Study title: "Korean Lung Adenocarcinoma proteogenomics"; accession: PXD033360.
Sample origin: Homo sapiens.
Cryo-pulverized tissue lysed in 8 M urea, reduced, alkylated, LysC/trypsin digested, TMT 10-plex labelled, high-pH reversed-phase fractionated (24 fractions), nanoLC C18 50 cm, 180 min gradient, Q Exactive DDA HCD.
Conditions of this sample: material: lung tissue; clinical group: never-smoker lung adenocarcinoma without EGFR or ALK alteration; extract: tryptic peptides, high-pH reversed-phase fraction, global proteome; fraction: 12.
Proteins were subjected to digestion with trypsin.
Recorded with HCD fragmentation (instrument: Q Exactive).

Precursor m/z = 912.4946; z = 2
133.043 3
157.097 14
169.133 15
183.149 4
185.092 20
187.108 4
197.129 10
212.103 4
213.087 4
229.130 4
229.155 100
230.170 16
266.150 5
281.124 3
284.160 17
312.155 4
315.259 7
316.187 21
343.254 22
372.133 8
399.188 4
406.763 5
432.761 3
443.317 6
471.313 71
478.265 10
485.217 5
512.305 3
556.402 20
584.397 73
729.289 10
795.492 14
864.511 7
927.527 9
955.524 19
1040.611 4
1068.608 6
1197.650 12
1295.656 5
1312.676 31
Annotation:
| m/z | ion |
|---|---|
| 229.155 | y2 |
| 316.187 | y3 |
| 512.305 | y5 |
| 343.254 | b1 |
| 471.313 | b2 |
| 584.397 | b3 |
| 795.492 | b5 |
| 955.524 | b6 |
| 1068.608 | b7 |
| 1197.650 | b8 |
| 1312.676 | b9 |
| 1295.656 | b9-17 |
| 315.259 | a1 |
| 443.317 | a2 |
| 556.402 | a3 |
| 927.527 | a6 |
| 1040.611 | a7 |
| 157.097 | int. SP-28 |
| 169.133 | int. PV-28 |
| 185.092 | int. SP |
| 187.108 | int. VS |
| 197.129 | int. PV |
| 212.103 | int. PN |
| 213.087 | int. DP |
| 266.150 | int. PVS-18 |
| 284.160 | int. PVS |
| 312.155 | int. DPV |
| 372.133 | int. PNC(+57.02) |
| 399.188 | int. DPVS |
| 485.217 | int. LPNC(+57.02) |
| 729.289 | int. PNC(+57.02)IED |
| 133.043 | imm(C(cam)) |
| 230.170 | tag ion |
Best hit: (+229.16)-LQLPNC(+57.02)IEDPVSPI (near certain, 99%)
Modifications: a TMT 6/10/11-plex tag on the N-terminus and carbamidomethylation on C6 | Formula: C78[13C]4H135N18[15N]O25S | Mass error: +2.4 ppm | Backbone bonds with an ion: 10 of 13 | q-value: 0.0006 | Termini: one end was not made by the enzyme